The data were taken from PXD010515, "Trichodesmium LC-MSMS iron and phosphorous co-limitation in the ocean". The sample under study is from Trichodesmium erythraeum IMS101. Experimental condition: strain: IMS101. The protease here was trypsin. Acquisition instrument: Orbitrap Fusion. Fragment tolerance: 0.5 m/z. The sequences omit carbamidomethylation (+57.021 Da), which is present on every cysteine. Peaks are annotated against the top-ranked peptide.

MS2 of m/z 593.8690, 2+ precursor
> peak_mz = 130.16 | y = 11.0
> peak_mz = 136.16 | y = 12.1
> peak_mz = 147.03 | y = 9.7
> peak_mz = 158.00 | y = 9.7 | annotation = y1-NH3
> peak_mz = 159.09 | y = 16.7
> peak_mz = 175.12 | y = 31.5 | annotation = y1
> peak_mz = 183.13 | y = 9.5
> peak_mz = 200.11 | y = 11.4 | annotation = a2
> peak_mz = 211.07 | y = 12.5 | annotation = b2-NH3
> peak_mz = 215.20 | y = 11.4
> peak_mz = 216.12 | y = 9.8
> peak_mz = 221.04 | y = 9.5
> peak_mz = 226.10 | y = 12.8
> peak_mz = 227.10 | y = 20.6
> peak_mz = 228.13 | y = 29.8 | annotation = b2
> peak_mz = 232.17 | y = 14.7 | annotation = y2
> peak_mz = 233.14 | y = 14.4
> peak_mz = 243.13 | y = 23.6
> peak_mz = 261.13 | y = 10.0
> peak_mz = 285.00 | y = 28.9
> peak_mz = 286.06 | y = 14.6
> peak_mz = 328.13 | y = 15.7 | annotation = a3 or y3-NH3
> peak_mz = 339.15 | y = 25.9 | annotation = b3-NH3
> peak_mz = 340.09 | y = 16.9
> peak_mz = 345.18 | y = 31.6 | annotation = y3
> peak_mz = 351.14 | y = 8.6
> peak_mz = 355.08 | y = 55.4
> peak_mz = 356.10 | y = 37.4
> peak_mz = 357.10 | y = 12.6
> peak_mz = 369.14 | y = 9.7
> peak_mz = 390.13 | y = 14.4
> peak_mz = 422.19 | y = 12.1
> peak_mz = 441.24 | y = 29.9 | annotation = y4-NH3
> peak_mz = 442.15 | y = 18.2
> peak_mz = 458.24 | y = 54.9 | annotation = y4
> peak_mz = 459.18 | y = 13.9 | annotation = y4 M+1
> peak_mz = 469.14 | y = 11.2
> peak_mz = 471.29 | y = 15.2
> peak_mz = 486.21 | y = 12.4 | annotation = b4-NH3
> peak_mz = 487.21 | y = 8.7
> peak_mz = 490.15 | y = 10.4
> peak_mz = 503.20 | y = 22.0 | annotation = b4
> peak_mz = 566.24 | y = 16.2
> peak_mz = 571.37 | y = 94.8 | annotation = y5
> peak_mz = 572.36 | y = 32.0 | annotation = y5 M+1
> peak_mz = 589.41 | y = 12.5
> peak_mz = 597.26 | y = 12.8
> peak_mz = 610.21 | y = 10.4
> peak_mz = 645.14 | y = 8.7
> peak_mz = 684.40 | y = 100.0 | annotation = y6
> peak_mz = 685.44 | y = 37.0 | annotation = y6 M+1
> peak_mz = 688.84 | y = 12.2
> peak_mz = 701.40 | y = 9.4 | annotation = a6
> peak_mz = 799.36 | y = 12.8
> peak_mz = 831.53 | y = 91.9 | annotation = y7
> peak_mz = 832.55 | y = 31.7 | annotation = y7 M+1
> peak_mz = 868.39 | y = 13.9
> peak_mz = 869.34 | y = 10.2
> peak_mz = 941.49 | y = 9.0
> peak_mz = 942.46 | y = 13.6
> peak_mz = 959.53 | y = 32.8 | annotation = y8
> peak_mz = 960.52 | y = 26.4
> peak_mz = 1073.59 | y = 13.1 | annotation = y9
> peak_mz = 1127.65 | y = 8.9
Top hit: LNQFILLLGR
Est. probability: 0.99
Mods: none; Formula: C56H95N15O13; Error: +0.1 ppm; Explained intensity: 55%; Observed mass: 1185.723 Da